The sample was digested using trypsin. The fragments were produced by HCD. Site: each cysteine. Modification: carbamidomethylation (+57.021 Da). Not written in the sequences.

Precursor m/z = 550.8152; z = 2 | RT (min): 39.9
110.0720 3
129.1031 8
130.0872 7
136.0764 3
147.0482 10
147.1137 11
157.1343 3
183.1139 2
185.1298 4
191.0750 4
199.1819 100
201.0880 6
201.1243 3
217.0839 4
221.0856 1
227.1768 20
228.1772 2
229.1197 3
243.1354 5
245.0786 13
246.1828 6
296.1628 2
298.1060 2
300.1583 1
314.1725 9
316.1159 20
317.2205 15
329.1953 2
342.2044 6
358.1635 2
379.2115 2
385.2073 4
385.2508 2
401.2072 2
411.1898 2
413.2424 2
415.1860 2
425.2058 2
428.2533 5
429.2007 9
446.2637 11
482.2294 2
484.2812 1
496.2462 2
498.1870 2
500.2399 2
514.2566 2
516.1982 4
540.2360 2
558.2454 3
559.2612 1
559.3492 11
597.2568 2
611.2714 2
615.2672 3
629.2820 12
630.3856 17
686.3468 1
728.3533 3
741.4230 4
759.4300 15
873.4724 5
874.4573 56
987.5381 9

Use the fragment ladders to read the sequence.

Charge 2+ and m/z 550.8152 put the neutral mass of the precursor at 1099.616 Da.

y ions: C-terminus first, starting mass water plus a proton (19.018):
y1 147.1137: +128.0959 = K
y2 246.1828: +99.0691 = V
y3 317.2205: +71.0377 = A
y4 446.2637: +129.0432 = a mass that would fit E
y5 559.3492: +113.0855 = L/I
y6 630.3856: +71.0364 = A
y7 759.4300: +129.0444 = E
y8 874.4573: +115.0273 = D
y9 987.5381: +113.0808 = L/I
Mass difference, last y ion to MH+: 113.09 = L/I

Start at 1.007 (a proton) and follow the b series from the N-terminus:
b2 227.1768: +226.1695 = a mass that would fit L/I + L/I
b3 342.2044: +115.0276 = D

The steps fix LLDEAL[gap 129.0432]AVK, where a mass stands for residues that they leave open. Each L may be isoleucine.

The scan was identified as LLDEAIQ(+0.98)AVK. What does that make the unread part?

- Q(+0.98): calculated 129.043, observed 129.0432
The peptide's calculated mass is 1099.612 Da.

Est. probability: 99%
Peak identities: {"129.10": "y1-H2O", "130.09": "y1-NH3", "147.11": "y1", "157.13": "int. AI-CO", "185.13": "int. AI", "199.18": "a2", "201.09": "int. EA", "201.12": "int. LD-CO", "217.08": "int. DE-CO", "227.18": "b2", "229.12": "int. LD", "243.14": "int. IQ(+0.98)", "245.08": "int. DE", "246.18": "y2", "296.16": "int. EAI-H2O", "298.11": "int. DEA-H2O", "300.16": "int. Q(+0.98)AV", "314.17": "int. EAI", "316.12": "int. DEA", "317.22": "y3", "342.20": "b3", "358.16": "int. LDE", "385.21": "int. AIQ(+0.98)A", "413.24": "int. IQ(+0.98)AV", "428.25": "y4-H2O", "429.20": "int. LDEA", "446.26": "y4", "559.35": "y5", "630.39": "y6", "741.42": "y7-H2O", "759.43": "y7", "874.46": "y8", "987.54": "y9"}